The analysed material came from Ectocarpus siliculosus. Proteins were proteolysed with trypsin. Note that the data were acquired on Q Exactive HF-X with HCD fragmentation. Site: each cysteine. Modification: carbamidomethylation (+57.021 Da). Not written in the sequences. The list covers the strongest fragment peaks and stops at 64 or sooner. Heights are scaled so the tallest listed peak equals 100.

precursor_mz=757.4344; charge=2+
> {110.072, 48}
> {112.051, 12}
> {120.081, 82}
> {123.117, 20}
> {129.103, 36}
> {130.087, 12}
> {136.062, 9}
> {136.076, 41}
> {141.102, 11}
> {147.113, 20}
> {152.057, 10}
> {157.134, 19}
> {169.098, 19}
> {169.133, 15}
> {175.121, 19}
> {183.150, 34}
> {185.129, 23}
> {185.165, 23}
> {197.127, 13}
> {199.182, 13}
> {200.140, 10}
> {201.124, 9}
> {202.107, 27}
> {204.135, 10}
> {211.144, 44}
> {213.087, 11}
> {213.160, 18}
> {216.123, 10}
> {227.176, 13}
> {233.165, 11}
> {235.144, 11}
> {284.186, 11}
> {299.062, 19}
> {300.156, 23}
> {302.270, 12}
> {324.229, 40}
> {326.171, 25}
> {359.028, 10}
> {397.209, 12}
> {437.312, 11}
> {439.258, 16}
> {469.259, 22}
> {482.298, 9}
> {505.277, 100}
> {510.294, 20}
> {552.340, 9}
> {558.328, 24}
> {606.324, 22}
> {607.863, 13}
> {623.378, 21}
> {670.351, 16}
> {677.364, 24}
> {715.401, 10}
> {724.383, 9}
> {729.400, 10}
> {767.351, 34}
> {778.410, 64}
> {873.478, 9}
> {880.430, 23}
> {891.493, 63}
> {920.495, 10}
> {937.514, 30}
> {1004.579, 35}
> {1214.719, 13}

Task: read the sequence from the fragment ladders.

For the precursor at m/z 757.4344 in charge state 2+, the neutral mass is 1512.854 Da.

Reading the y ions from the C-terminus, with water plus a proton (19.018) as the start:
y1 147.113: +128.095 = K
y2 204.135: +57.022 = G
y(n) 505.277: +301.142 = an unassigned stretch
y(n) 606.324: +101.047 = T
y(n) 677.364: +71.040 = A
y(n) 778.410: +101.046 = T
y(n) 891.493: +113.083 = L/I
y(n) 1004.579: +113.086 = L/I
y(n) 1214.719: +210.140 = a gap, perhaps L/I + P
From: last y ion; to: whole peptide (MH+); difference: 299.14 = an unassigned stretch

b series, N-terminal end first, starting from the mass of a proton (1.007):
b2 185.129: +184.122 = a gap, perhaps A + L/I
b3 300.156: +115.027 = D
b4 397.209: +97.053 = P
b5 510.294: +113.085 = L/I
b6 623.378: +113.084 = L/I

Result: <gap 184.122>DPLLLTAT<gap 301.142>GK, incomplete where a mass is shown. L = Leu or Ile.

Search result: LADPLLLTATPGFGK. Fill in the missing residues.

LA accounts for the 184.122 gap (calc. 184.121).
PGF accounts for the 301.142 gap (calc. 301.143).
Whole peptide: calculated 1512.855 Da, measured 1512.854.

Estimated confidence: 0.99
Peaks accounted for: y(5) = 505.277; imm(F) = 120.081; y(8) = 778.410; y(9) = 891.493; int(PL) = 211.144; int(PLL) = 324.229; y(1)-H2O = 129.103; y(10) = 1004.579; int(PL-CO) = 183.150; int(DPL) = 326.171; y(7) = 677.364; b(3) = 300.156; b(2) = 185.129; y(6) = 606.324; b(6) = 623.378; y(1) = 147.113; b(5) = 510.294; a(2) = 157.134; int(DPLL) = 439.258; y(12)²⁺ = 607.863; int(LL-CO) = 199.182; y(12) = 1214.719; int(LL) = 227.176; y(1)-NH3 = 130.087; b(4) = 397.209; int(PLLL) = 437.312; int(DP) = 213.087; y(2) = 204.135; y(9)-H2O = 873.478; a(5) = 482.298